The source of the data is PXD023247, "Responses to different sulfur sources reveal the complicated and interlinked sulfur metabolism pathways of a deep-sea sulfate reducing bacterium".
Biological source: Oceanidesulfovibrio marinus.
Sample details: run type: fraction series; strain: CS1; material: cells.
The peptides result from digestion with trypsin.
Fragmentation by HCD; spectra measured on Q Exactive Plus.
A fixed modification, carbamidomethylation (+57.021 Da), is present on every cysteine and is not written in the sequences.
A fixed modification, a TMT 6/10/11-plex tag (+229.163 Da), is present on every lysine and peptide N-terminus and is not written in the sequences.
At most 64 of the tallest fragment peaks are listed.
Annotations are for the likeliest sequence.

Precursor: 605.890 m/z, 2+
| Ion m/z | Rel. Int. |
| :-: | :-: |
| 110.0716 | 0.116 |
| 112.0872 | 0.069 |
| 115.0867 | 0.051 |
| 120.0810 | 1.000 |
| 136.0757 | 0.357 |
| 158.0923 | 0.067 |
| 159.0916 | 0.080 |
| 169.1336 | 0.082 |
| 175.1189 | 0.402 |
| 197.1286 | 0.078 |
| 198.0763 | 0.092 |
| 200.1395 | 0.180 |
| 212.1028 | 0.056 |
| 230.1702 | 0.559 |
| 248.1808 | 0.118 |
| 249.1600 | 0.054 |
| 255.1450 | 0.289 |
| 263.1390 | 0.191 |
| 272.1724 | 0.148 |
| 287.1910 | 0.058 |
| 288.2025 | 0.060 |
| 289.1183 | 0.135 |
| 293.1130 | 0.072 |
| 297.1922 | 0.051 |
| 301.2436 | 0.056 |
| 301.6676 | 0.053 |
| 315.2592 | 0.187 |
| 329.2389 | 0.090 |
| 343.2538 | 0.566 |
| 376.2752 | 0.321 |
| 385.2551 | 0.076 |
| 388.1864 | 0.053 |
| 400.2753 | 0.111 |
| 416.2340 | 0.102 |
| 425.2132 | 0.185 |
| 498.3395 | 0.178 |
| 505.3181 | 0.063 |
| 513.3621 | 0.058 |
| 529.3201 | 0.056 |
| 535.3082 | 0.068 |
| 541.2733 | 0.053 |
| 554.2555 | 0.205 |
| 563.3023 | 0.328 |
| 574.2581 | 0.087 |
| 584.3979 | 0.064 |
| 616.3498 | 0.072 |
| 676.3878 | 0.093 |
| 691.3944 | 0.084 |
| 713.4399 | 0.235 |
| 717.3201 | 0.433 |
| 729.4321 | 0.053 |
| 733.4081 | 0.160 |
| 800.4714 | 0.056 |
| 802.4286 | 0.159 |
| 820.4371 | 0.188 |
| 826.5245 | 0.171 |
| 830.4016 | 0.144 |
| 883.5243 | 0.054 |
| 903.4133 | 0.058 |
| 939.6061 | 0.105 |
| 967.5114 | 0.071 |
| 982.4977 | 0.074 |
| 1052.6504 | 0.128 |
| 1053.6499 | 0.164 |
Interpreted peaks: 175.1189 y1, 272.1724 y2, 385.2551 y3, 498.3395 y4, 287.1910 b1, 400.2753 b2, 513.3621 b3, 584.3979 b4, 713.4399 b5, 826.5245 b6, 939.6061 b7, 158.0923 y1-NH3, 255.1450 y2-NH3, 112.0872 immonium R-NH3, 230.1702 cleaved tag
Putative peptide: GLLAELLPR
Match probability: 99%
Formula: C53[13C]4H100N13[15N]O14 | Bond coverage: 8 of 8 | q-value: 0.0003 | Protein match: ATP synthase gamma chain (atpG, A0A6P1ZK43) | Location: 220-228 | Protein's organism: Oceanidesulfovibrio marinus | Neutral mass: 1209.765 Da | Stretches of unproven order: none